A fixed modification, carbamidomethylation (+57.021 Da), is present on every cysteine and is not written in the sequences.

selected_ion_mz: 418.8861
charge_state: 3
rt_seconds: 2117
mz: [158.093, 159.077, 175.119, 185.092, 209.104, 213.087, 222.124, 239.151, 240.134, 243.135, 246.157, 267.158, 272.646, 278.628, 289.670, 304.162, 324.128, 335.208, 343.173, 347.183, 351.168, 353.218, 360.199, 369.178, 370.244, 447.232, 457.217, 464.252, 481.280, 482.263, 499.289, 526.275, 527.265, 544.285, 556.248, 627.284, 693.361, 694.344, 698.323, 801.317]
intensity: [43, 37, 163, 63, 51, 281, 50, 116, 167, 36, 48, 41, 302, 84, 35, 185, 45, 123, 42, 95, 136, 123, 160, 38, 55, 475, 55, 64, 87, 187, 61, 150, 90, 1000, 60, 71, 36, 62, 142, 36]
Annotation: 158.093 -> y1-NH3 | 175.119 -> y1 | 185.092 -> int. PS | 213.087 -> int. PD | 239.151 -> b2-H2O | 240.134 -> b2-NH3 | 243.135 -> int. IE | 246.157 -> y2 | 272.646 -> y5++ | 289.670 -> b5-H2O++ | 343.173 -> y3-NH3 | 347.183 -> b6-H2O++ | 353.218 -> b3-NH3 | 360.199 -> y3 | 370.244 -> b3 | 447.232 -> y4 | 481.280 -> b4-H2O | 482.263 -> b4-NH3 | 499.289 -> b4 | 526.275 -> y5-H2O | 544.285 -> y5 | 693.361 -> b6-H2O | 694.344 -> b6-NH3
Match: QKIEPDPSNAR
Est. probability: 99%
Calculated monoisotopic mass: 1253.6364 Da | Matched intensity: 74% | Cleavages seen: 7 of 10 | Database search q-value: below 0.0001 | Source protein: DNA-binding response regulator (SPO3426, Q5LMY6) | Organism: Ruegeria pomeroyi | Stretches of unproven order: Q1-I3, P5-D6

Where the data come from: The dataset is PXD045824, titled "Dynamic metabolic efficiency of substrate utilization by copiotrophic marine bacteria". The study's record names Alteromonas macleodii and Ruegeria pomeroyi DSS-3. Conditions of this sample: strain: DSS-3; material: cells; medium: acetate. Proteins were proteolysed with trypsin. Measurements were performed with Orbitrap Fusion as the instrument.